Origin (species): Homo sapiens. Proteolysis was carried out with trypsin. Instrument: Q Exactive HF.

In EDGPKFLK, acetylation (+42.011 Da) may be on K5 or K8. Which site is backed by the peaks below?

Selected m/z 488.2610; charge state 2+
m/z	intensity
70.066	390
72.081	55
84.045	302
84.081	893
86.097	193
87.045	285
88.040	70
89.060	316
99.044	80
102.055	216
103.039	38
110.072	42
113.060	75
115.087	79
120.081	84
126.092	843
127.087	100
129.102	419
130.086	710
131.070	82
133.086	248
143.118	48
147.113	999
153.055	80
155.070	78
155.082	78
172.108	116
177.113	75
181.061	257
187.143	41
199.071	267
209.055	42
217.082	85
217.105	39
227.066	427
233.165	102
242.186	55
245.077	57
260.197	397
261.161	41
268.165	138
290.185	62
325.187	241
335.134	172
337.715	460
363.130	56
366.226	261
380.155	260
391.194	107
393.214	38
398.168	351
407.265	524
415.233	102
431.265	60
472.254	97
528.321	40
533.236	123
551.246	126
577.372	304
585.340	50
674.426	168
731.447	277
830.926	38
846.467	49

The modification sits at K5, so the peptide is EDGPK[Acetyl]FLK. The modification must be on K5, not on K8, to fit y1 at 147.113, y2 at 260.197 and y3 at 407.265.

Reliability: 99%
Annotation: 147.113: y1; 260.197: y2; 407.265: y3; 577.372: y4; 674.426: y5; 337.715: y5 2+; 731.447: y6; 366.226: y6 2+; 846.467: y7; 245.077: b2; 129.102: y1-H2O; 130.086: y1-NH3; 242.186: y2-H2O; 227.066: b2-H2O; 551.246: b5-H2O; 102.055: a1; 217.082: a2; 127.087: int. GP-CO; 155.082: int. GP; 233.165: int. FL-CO; 261.161: int. FL; 268.165: int. PK[Acetyl]; 325.187: int. GPK[Acetyl]; 415.233: int. PK[Acetyl]F; 431.265: int. K[Acetyl]FL; 472.254: int. GPK[Acetyl]F; 528.321: int. PK[Acetyl]FL; 70.066: imm(P); 84.045: imm(E-H2O); 84.081: imm(K-NH3); 86.097: imm(L/I); 88.040: imm(D); 120.081: imm(F); 126.092: imm(K(ac)-NH3); 143.118: imm(K(ac))